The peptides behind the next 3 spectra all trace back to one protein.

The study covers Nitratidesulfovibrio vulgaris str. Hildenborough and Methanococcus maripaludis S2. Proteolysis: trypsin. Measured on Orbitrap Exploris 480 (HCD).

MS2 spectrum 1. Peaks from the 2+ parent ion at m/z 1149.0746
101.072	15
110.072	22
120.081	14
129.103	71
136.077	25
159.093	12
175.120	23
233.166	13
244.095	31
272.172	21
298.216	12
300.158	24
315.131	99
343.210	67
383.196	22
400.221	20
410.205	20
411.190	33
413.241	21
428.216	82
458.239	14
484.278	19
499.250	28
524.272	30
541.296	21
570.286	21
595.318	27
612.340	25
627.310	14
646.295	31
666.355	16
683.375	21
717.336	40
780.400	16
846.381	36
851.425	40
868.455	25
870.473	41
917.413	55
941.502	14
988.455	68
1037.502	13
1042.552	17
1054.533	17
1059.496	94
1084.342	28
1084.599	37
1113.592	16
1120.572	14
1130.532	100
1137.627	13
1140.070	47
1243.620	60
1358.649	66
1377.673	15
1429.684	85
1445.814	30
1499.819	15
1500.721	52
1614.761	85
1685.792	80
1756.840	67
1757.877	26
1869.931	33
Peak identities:
  101.072 a1
  175.120 y1
  244.095 b2
  272.172 y2
  298.216 internal AIL
  300.158 internal DAI
  315.131 b3
  343.210 y3
  400.221 a4
  410.205 b4-H2O
  411.190 b4-NH3
  413.241 internal DAIL
  428.216 b4
  458.239 y4
  524.272 b5-NH3
  541.296 b5
  595.318 b6-NH3
  612.340 b6
  646.295 y6
  666.355 b7-NH3
  683.375 b7
  717.336 y7
  780.400 b8-NH3
  846.381 y8
  851.425 b9-NH3
  868.455 b9
  917.413 y9
  988.455 y10
  1037.502 b11-NH3
  1054.533 b11
  1059.496 y11
  1130.532 y12
  1140.070 precursor-H2O^2+
  1243.620 y13
  1358.649 y14
  1429.684 y15
  1500.721 y16
  1614.761 y17
  1685.792 y18
  1756.840 y19
  1869.931 y20
Sequences that fit:
1) QDAILAANAADLAAAAEAGMDAPR (0.99)

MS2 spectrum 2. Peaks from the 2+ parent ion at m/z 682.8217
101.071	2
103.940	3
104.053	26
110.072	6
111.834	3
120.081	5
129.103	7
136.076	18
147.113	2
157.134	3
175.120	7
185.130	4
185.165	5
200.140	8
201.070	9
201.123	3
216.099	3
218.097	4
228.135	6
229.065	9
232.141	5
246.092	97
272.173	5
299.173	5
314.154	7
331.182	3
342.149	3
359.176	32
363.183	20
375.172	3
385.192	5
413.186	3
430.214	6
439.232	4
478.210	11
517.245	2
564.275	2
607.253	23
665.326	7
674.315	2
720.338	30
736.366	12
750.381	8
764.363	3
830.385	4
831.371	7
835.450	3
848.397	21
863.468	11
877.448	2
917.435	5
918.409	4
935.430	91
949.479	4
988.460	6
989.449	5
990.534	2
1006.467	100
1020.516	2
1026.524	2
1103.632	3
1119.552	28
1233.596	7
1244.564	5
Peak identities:
  101.071 imm(Q)
  104.053 imm(M)
  157.134 internal IA-CO
  175.120 y1
  185.130 internal IA
  200.140 internal NI-CO
  216.099 internal SQ
  218.097 a2
  228.135 internal NI
  229.065 b2-NH3
  232.141 y2
  246.092 b2
  299.173 internal NIA
  331.182 a3
  342.149 b3-NH3
  359.176 b3
  363.183 y3
  413.186 b4-NH3
  430.214 b4
  478.210 y4
  517.245 b5
  607.253 y5
  674.315 precursor-NH3^2+
  720.338 y6
  830.385 y7-H2O
  831.371 y7-NH3
  848.397 y7
  918.409 y8-NH3
  935.430 y8
  988.460 y9-H2O
  989.449 y9-NH3
  1006.467 y9
  1119.552 y10
  1233.596 y11
Sequences that fit:
1) MNIASQIEDMGR (0.99)

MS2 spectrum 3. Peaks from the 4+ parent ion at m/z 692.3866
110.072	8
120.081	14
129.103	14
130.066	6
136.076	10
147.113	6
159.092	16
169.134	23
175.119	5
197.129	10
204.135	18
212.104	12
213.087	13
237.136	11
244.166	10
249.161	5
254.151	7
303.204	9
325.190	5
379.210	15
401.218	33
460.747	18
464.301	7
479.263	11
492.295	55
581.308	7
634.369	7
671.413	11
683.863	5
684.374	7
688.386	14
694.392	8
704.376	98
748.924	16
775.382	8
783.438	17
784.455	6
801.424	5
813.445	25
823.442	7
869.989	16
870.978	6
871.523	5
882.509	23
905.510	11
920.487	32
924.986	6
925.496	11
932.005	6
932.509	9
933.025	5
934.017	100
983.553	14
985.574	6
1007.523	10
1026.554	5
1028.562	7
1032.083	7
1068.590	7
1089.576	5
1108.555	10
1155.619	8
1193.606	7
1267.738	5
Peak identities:
  110.072 imm(H)
  129.103 y1-H2O
  147.113 y1
  159.092 imm(W)
  169.134 internal PV-CO
  197.129 internal PV
  204.135 y2
  212.104 internal PN
  213.087 internal PD
  237.136 b2
  254.151 internal PVG
  303.204 y3
  325.190 internal PVGA
  379.210 b4
  401.218 b8^2+
  464.301 a5
  479.263 b10^2+
  492.295 b5
  634.369 y11^2+
  688.386 y19^3+
  704.376 b7
  748.924 y13^2+
  801.424 b8
  813.445 y14^2+
  869.989 y15^2+
  905.510 y16^2+
  925.496 y17-NH3^2+
  934.017 y17^2+
  983.553 y18^2+
  1028.562 b11
  1032.083 y19^2+
  1267.738 y11
Sequences that fit:
1) HVAALPDPVGAIETQWQRPNGLLVGK (0.99)

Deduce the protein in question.
Gamma-glutamyl phosphate reductase (proA, Q72AN9, Nitratidesulfovibrio vulgaris).

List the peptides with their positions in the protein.
MNIASQIEDMGR (1-12), QDAILAANAADLAAAAEAGMDAPR (44-67), HVAALPDPVGAIETQWQRPNGLLVGK (87-112).

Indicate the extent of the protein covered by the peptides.
62 of 419 residues (15%).